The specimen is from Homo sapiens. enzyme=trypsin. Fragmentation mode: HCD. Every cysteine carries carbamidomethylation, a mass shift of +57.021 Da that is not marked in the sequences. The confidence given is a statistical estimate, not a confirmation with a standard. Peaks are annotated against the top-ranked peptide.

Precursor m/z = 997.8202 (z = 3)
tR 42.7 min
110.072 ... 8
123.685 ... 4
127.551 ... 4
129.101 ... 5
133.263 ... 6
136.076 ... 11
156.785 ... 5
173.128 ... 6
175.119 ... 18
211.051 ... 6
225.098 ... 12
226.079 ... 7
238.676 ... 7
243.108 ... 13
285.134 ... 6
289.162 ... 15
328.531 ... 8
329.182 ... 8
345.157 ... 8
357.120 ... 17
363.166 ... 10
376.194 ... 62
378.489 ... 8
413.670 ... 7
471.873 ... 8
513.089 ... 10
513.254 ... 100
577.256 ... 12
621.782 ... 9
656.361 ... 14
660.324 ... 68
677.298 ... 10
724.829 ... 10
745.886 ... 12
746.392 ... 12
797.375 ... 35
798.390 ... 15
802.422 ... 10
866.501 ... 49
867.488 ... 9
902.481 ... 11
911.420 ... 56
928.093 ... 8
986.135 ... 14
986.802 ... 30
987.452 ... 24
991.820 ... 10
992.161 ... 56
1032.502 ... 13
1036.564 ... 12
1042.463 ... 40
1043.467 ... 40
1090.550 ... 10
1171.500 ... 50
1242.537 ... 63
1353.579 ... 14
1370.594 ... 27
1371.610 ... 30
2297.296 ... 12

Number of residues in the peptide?
The peptide has 25 residues.

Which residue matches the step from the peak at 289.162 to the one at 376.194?
The spacing of 87.032 matches serine (S), whose residue mass is 87.032.

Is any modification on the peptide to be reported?
No, there is none to report.

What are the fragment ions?
175.119: y1 +R
289.162: y2 +N
376.194: y3 +S
513.254: y4 +H
660.324: y5 +F
797.375: y6 +H
911.420: y7 +N
1042.463: y8 +M
1171.500: y9 +E
1242.537: y10 +A
621.782: y10++
1370.594: y11 +Q
243.108: b2 +QN
577.256: y9-H2O++
1353.579: y11-NH3
677.298: y11-NH3++
225.098: b2-H2O
226.079: b2-NH3
357.120: b3-NH3
745.886: b13-H2O++
802.422: b14-H2O++
902.481: b16-NH3++
1032.502: b18-NH3++
991.820: precursor-H2O+++
992.161: precursor-NH3+++
285.134: int. HF
345.157: int. NMV
110.072: imm. H
136.076: imm. Y
746.392: b13-H2O++ 13C
1043.467: y8 13C

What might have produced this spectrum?
QNMVKRVSIMSYALQAEMNHFHSNR, probability 99%

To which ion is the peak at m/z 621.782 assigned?
Peak m/z 621.782 -> y10++: the last 10 residues (AEMNHFHSNR), charge 2+.